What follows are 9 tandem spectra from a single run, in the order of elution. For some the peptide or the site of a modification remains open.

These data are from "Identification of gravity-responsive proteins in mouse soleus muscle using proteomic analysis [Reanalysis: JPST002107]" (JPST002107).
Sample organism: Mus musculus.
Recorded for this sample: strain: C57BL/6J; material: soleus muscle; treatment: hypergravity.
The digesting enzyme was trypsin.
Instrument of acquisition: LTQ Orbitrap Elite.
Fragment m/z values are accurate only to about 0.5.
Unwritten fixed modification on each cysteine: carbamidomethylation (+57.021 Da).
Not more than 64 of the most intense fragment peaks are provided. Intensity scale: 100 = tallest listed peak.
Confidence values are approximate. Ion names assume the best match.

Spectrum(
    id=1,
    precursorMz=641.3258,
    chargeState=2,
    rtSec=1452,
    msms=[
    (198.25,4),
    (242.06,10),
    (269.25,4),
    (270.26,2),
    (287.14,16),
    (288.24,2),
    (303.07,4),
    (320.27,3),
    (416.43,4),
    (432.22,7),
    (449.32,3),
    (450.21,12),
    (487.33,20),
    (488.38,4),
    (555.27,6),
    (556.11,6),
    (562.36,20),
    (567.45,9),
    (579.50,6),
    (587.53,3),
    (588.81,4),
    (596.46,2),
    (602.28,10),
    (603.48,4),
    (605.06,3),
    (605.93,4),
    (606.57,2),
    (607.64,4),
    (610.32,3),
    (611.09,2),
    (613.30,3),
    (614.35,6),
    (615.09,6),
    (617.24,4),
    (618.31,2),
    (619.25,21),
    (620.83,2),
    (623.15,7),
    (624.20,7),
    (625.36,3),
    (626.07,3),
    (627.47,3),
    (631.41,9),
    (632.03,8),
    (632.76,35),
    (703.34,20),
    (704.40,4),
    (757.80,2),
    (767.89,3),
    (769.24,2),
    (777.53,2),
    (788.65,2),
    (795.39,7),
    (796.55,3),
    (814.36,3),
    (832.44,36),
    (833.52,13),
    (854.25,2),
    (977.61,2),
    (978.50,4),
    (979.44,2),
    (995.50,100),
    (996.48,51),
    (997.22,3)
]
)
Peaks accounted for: none made
Top hit: none found

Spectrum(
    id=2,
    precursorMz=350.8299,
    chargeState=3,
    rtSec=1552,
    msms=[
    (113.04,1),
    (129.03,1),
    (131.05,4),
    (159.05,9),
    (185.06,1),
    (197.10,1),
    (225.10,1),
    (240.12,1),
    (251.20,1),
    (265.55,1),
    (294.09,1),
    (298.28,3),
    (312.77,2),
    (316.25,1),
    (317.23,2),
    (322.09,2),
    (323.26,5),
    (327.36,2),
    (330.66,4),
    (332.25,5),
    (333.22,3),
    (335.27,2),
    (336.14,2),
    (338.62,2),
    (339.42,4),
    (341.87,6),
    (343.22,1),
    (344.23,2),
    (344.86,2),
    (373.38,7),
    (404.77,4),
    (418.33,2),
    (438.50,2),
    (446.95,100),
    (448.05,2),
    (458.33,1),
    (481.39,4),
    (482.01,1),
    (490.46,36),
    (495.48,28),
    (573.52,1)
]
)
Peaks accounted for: none made
Top hit: none found

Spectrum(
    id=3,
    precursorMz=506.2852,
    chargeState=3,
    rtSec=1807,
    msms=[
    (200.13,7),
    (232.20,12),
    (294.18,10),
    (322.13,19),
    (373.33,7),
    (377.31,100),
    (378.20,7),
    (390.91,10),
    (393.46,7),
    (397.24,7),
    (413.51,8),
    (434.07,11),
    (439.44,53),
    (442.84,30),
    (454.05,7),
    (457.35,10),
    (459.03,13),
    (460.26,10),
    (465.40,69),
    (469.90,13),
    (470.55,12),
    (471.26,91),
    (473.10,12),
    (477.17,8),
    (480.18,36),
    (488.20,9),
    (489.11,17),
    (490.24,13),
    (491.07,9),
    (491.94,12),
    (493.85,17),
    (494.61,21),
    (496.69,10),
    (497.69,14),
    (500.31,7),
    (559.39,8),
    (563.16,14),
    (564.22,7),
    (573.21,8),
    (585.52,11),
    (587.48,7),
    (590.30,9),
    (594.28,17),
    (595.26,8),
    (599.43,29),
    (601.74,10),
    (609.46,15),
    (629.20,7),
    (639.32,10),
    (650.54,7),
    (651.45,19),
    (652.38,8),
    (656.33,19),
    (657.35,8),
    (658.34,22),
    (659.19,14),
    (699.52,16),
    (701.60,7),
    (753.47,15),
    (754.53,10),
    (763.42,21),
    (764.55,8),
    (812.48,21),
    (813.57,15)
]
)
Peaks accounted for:
m/z 377.31: b7 2+
m/z 439.44: y8 2+
m/z 489.11: y9 2+
m/z 500.31: precursor-H2O 3+
m/z 753.47: b7
m/z 754.53: b7 isotope
Top hit: ITTPQVLGM[Oxidation]SKTPK
Estimated confidence: 35%
Alternatives: -

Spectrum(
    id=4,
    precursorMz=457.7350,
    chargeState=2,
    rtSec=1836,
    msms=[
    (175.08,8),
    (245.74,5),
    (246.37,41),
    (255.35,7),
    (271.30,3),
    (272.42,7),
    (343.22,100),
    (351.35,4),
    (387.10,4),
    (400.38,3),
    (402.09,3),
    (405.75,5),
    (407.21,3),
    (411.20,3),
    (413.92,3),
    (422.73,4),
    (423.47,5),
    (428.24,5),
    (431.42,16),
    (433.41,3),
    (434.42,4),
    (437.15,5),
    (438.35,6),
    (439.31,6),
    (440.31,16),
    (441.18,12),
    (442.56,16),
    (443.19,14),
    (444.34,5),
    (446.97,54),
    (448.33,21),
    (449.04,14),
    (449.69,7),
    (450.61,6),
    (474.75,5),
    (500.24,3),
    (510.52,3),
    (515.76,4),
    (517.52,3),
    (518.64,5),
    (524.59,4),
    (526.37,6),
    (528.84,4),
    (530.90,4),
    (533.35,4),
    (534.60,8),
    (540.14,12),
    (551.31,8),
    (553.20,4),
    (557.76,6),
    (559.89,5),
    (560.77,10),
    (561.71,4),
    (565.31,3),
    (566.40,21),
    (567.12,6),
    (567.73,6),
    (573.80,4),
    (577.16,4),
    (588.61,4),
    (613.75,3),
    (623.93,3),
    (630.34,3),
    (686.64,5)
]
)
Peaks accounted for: none made
Top hit: unidentified

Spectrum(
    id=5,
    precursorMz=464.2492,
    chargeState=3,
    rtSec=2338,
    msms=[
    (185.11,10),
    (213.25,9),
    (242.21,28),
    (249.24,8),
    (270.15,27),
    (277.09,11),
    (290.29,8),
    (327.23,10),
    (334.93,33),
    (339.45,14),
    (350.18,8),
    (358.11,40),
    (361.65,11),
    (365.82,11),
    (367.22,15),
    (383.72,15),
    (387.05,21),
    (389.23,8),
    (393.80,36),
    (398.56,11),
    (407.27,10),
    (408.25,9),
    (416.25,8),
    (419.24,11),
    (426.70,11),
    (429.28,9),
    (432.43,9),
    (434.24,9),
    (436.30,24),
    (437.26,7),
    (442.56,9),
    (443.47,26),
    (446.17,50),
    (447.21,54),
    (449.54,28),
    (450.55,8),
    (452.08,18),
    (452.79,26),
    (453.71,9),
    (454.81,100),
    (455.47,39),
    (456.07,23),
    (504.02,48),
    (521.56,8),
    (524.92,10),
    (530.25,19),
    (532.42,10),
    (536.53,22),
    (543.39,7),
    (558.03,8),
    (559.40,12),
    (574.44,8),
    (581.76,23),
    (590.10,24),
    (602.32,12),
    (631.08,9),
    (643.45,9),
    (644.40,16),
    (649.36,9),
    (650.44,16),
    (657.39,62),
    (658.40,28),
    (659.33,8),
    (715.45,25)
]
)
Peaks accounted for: none made
Top hit: unassigned

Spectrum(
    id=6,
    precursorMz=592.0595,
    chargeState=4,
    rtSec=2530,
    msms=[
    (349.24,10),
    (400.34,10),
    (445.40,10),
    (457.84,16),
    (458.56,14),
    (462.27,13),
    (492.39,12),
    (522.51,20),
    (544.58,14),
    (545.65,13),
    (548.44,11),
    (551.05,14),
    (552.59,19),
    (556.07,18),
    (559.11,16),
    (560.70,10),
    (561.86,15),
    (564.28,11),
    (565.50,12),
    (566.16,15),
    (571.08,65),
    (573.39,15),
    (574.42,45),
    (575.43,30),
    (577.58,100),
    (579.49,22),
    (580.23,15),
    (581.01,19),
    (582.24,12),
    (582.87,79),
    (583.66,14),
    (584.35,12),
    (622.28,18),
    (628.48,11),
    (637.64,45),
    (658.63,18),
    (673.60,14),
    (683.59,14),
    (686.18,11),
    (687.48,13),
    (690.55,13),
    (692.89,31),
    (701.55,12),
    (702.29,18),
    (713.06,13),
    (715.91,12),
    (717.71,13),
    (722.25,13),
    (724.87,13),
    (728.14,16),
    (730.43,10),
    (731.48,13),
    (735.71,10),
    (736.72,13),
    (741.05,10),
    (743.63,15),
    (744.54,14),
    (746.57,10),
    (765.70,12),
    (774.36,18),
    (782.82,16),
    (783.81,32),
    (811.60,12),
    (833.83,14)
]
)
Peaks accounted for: none made
Top hit: no peptide assigned

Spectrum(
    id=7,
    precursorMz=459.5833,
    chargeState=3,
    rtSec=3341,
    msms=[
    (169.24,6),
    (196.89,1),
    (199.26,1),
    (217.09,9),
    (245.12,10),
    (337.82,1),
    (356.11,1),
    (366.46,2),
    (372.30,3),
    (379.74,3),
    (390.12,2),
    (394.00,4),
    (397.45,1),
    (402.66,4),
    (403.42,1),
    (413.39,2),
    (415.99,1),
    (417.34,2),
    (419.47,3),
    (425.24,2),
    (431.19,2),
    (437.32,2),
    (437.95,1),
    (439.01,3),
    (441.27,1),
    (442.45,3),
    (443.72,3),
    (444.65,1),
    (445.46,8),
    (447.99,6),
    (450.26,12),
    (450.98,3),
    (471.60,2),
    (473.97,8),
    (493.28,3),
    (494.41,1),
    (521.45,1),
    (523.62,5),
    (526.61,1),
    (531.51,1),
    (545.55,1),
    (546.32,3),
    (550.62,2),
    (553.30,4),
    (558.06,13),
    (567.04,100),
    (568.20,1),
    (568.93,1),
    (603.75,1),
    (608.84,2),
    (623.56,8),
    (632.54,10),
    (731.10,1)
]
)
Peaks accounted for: none made
Top hit: none found

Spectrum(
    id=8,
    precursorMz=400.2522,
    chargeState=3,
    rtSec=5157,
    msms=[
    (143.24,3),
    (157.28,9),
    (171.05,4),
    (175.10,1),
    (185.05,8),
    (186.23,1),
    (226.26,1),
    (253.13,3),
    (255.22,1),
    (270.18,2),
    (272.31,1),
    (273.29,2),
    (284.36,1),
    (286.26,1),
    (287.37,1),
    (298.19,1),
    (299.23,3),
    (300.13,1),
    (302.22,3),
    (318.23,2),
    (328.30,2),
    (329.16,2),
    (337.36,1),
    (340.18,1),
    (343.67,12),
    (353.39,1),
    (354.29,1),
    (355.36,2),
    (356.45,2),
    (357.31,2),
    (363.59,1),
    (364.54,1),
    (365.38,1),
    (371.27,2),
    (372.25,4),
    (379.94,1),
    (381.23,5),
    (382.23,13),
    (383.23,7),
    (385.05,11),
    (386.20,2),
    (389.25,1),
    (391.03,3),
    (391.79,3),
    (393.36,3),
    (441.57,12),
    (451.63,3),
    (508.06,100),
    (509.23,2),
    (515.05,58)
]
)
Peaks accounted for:
m/z 157.28: y1-H2O
m/z 171.05: b2
m/z 273.29: b6 2+
m/z 343.67: y9 3+
m/z 385.05: y3
m/z 386.20: y3 isotope
m/z 515.05: y9 2+
Top hit: IGIGFGLRLPR
Estimated confidence: 40%
Alternatives: -

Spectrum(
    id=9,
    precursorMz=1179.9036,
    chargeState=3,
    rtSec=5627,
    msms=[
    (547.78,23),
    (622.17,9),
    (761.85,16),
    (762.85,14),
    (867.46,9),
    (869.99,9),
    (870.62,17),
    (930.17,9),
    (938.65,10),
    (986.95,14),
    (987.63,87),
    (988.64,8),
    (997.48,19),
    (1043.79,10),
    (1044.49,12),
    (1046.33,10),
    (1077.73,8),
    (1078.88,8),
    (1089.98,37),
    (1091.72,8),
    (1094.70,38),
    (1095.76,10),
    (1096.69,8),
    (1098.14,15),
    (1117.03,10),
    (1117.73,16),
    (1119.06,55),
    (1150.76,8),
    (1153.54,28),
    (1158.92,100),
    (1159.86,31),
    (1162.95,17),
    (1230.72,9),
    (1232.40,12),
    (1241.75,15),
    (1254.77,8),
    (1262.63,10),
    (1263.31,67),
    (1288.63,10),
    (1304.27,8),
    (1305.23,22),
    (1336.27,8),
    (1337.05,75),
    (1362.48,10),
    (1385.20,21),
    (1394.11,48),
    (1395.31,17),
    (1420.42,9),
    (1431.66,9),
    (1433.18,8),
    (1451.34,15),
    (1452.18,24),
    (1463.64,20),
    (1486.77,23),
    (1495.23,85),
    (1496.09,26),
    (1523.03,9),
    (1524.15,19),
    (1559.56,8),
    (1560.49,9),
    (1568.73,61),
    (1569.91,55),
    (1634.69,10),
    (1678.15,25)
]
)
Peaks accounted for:
m/z 547.78: y11 2+
m/z 761.85: y15 2+
m/z 867.46: b8
m/z 869.99: y17 2+
m/z 938.65: y18 2+
m/z 986.95: y19 2+
m/z 997.48: y10
m/z 1043.79: y20 2+
m/z 1094.70: y11
m/z 1095.76: y11 isotope
m/z 1117.03: y21 2+
m/z 1241.75: y12
m/z 1262.63: y24 2+
m/z 1336.27: y25 2+
m/z 1394.11: y26 2+
m/z 1433.18: b26 2+
m/z 1451.34: y27 2+
m/z 1523.03: y15
m/z 1568.73: y29 2+
m/z 1634.69: a15 or y16-NH3
Top hit: ALSMFSDDFGSFM[Oxidation]LPHSEPLAFPARPGGQGNIK
Estimated confidence: 98%
Alternatives: -